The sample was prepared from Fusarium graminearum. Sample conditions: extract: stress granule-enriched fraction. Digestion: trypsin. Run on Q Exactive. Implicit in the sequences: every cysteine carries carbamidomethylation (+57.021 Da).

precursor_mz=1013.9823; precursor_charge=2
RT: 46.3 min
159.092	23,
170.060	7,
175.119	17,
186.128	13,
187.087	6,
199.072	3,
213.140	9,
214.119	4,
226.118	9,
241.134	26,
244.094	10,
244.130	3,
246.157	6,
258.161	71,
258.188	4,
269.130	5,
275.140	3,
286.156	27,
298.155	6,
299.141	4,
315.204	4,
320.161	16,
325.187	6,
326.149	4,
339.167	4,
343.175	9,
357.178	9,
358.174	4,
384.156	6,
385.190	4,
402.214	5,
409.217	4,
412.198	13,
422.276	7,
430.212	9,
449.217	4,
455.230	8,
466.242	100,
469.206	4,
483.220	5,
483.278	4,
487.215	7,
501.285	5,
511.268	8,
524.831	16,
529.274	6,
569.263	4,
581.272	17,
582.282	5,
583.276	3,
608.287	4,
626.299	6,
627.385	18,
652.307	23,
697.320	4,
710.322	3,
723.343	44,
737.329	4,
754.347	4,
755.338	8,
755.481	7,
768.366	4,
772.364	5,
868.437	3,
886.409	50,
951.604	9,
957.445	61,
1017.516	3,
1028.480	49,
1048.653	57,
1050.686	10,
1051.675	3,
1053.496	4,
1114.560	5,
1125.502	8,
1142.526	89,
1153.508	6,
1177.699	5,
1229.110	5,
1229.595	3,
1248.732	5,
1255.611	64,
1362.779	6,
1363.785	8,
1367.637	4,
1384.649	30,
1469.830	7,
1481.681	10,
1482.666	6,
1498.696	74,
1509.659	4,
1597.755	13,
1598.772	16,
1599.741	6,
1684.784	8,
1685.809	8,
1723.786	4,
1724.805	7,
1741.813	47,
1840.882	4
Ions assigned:
  175.12 y_1 +R
  246.16 y_2 +A
  409.22 y_3 +Y
  466.24 y_4 +G
  581.27 y_5 +D
  652.31 y_6 +A
  723.34 y_7 +A
  886.41 y_8 +Y
  957.45 y_9 +A
  1028.48 y_10 +A
  1142.53 y_11 +N
  1255.61 y_12 +L
  1384.65 y_13 +E
  1498.70 y_14 +N
  1597.76 y_15 +V
  1684.78 y_16 +S
  1741.81 y_17 +G
  1840.88 y_18 +V
  286.16 b_2 +WV
  343.18 b_3 +G
  430.21 b_4 +S
  529.27 b_5 +V
  772.36 b_7 +NE
  449.22 y_4-NH3
  1125.50 y_11-NH3
  1367.64 y_13-NH3
  1481.68 y_14-NH3
  1724.81 y_17-NH3
  412.20 b_4-H2O
  511.27 b_5-H2O
  626.30 b_6-NH3
  754.35 b_7-H2O
  755.34 b_7-NH3
  1053.50 b_10-NH3
  258.16 a_2
  402.21 a_4
  501.29 a_5
  214.12 int(VN)
  226.12 int(VGS-H2O)
  244.09 int(NE)
  244.13 int(VGS)
  339.17 int(NEL-H2O)
  357.18 int(NEL)
  358.17 int(GSVN)
  159.09 imm. W
  1598.77 y_15 M+1
Putative peptide: WVGSVNELNAAYAADGYAR, 99%
PTMs: none
Calculated mass: 2025.9545 Da
Share of listed intensity explained: 71%
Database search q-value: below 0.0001
Source protein: Pyruvate decarboxylase (FUG_LOCUS350162, A0A2H3FU73)